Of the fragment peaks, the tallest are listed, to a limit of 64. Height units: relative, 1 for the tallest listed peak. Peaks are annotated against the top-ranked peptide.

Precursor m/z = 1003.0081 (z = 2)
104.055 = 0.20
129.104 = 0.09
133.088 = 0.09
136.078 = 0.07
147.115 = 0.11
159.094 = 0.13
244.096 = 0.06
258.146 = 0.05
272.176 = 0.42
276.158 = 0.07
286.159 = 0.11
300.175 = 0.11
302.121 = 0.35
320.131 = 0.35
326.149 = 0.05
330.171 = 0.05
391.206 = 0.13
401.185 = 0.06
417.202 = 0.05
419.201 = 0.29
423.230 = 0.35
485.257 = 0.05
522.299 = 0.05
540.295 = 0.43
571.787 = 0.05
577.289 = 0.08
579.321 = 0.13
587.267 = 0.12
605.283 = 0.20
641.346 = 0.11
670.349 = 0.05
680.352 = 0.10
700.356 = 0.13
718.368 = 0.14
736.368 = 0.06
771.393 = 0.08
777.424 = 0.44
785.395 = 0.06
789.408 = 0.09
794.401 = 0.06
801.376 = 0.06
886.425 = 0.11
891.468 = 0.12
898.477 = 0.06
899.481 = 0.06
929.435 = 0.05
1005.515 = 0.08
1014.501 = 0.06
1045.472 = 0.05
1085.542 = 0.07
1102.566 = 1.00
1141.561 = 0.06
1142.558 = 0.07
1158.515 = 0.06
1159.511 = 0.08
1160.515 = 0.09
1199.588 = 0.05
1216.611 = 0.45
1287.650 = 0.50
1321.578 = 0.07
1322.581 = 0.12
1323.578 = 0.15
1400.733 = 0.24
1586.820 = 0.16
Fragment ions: {"147.115": "y1 +K", "276.158": "y2 +E", "423.230": "y3 +F", "522.299": "y4 +V", "579.321": "y5 +G", "777.424": "y7 +PT", "891.468": "y8 +N", "1005.515": "y9 +N", "1102.566": "y10 +P", "1216.611": "y11 +N", "1287.650": "y12 +A", "1400.733": "y13 +L", "1586.820": "y14 +W", "320.131": "b3 +TSM", "419.201": "b4 +V", "605.283": "b5 +W", "718.368": "b6 +L", "789.408": "b7 +A", "129.104": "y1-H2O", "258.146": "y2-H2O", "1085.542": "y10-NH3", "1199.588": "y11-NH3", "785.395": "y14-NH3²⁺", "302.121": "b3-H2O", "587.267": "b5-H2O", "700.356": "b6-H2O", "771.393": "b7-H2O", "886.425": "b8-NH3", "391.206": "a4", "577.289": "a5", "286.159": "internal-VW", "300.175": "internal-WL", "326.149": "internal-NPN", "417.202": "internal-MVW", "485.257": "internal-WLAN", "104.055": "imm M", "159.094": "imm W"}
Candidate sequences: {"TSMVWLANPNNPTGVFEK": "99%"}
Molecular formula: C90H137N23O27S | Monoisotopic mass: 2003.9775 Da | Mass error: +12.0 ppm | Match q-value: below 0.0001 | From protein: Histidinol-phosphate aminotransferase (hisC, A0AB35FY59) | Species: Leuconostoc gelidum | Stretches of unproven order: T1-M3, P12-T13

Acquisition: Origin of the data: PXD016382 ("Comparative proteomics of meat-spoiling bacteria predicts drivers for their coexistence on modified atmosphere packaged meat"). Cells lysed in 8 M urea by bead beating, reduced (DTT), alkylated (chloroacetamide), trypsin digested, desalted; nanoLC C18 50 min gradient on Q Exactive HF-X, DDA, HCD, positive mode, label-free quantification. Protease: trypsin. Spectra were acquired by HCD fragmentation; the instrument was Q Exactive HF-X.